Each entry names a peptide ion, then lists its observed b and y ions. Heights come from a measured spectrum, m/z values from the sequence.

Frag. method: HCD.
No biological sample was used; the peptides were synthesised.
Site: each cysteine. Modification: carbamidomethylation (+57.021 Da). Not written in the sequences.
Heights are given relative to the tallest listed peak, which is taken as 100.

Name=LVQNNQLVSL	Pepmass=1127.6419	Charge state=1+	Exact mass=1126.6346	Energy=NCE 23
Product m/z|INTENSITY|label
341.218|3.00|b3
455.261|6.00|b4
559.345|3.00|y5
569.304|22.00|b5
673.388|4.00|y6
697.363|39.99|b6
787.431|5.00|y7
810.447|60.99|b7
909.515|100.00|b8
915.489|16.00|y8
996.547|24.00|b9

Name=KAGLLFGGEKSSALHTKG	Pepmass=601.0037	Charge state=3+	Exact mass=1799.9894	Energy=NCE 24
Product m/z|INTENSITY|label
200.139|9.00|b2
204.134|18.01|y2
305.182|18.01|y3
370.245|4.00|b4
400.717|6.00|y8^2+
442.241|8.00|y4
464.764|6.00|y9^2+
483.329|5.00|b5
501.293|4.00|b10^2+
544.809|6.00|b11^2+
586.307|11.00|y12^2+
588.325|4.00|b12^2+
626.362|4.00|y6
659.841|8.00|y13^2+
680.385|6.00|b14^2+
687.419|3.00|b7
713.394|10.00|y7
716.383|15.00|y14^2+
748.915|24.00|b15^2+
772.925|3.00|y15^2+
799.438|31.01|b16^2+
800.426|22.00|y8
801.436|58.98|y16^2+
836.954|100.00|y17^2+
873.483|12.00|b9

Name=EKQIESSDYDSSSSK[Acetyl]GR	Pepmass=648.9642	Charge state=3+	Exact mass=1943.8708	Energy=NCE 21
Product m/z|INTENSITY|label
232.140|26.00|y2
245.143|4.00|y4^2+
258.145|2.00|b2
288.659|18.01|y5^2+
332.175|16.00|y6^2+
375.691|26.00|y7^2+
386.203|3.00|b3
402.246|21.00|y3
433.204|10.00|y8^2+
459.214|4.00|b8^2+
489.278|58.01|y4
499.287|14.00|b4
514.736|15.00|y9^2+
540.746|13.00|b9^2+
576.310|100.00|y5
598.259|56.01|b10^2+
615.765|4.00|y11^2+
628.330|27.00|b5
641.775|49.00|b11^2+
659.281|23.00|y12^2+
663.342|70.02|y6
685.291|18.99|b12^2+
715.362|12.00|b6
723.803|16.00|y13^2+
728.807|14.00|b13^2+
750.374|72.02|y7
780.345|3.00|y14^2+
802.394|3.00|b7
844.374|3.00|y15^2+
857.376|9.00|b15^2+
865.401|52.00|y8
917.421|34.01|b8
1028.464|9.00|y9
1195.511|21.00|b10
1282.543|4.00|b11
1369.575|3.00|b12

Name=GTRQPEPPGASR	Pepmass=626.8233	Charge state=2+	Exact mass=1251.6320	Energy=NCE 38
Product m/z|INTENSITY|label
159.076|6.00|b2
175.119|20.00|y1
292.661|6.00|y6^2+
315.178|38.99|b3
383.696|4.00|b7^2+
390.210|4.00|y4
432.222|3.00|b8^2+
443.236|15.00|b4
460.733|5.00|b9^2+
487.262|6.00|y5
496.251|4.00|b10^2+
547.789|4.00|y10^2+
584.315|100.00|y6
669.331|66.02|b6
713.358|3.00|y7
766.384|2.00|b7
810.410|54.98|y8
920.458|9.00|b9
938.469|17.00|y9
991.496|6.00|b10
1078.528|6.00|b11